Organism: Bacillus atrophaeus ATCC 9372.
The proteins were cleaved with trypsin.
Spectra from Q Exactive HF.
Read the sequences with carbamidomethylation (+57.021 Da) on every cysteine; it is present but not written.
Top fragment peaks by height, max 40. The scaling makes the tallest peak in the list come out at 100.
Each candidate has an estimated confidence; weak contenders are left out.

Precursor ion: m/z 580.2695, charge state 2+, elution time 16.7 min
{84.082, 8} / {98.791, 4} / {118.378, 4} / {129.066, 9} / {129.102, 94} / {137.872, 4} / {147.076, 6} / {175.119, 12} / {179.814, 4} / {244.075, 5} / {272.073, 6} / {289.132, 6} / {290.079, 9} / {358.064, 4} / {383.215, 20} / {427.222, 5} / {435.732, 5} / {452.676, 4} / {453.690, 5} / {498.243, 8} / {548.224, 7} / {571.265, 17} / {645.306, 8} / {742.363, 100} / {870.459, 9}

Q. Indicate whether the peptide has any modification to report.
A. No, there is none to report.

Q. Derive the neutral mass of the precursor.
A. 1158.524 Da, the result of (m/z minus 1.00728) times 2.

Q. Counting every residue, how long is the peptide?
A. 9 residues long.

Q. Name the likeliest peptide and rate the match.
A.
- ECKPFDAHR [0.99]

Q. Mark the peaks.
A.
mz,ion
175.12,y1
383.22,y3
498.24,y4
645.31,y5
742.36,y6
870.46,y7
435.73,y7^2+
290.08,b2
427.22,y7-17^2+
272.07,b2-18
571.27,p-18^2+
289.13,internal CK
84.08,imm K-17

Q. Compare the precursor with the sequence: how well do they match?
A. Calculated m/z 580.2693 implies an error of +0.4 ppm.

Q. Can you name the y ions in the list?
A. y1, y3, y4, y5, y6 and y7.

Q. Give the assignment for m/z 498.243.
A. What appears at m/z 498.243 is y4, namely the last 4 residues (DAHR), charge 1+.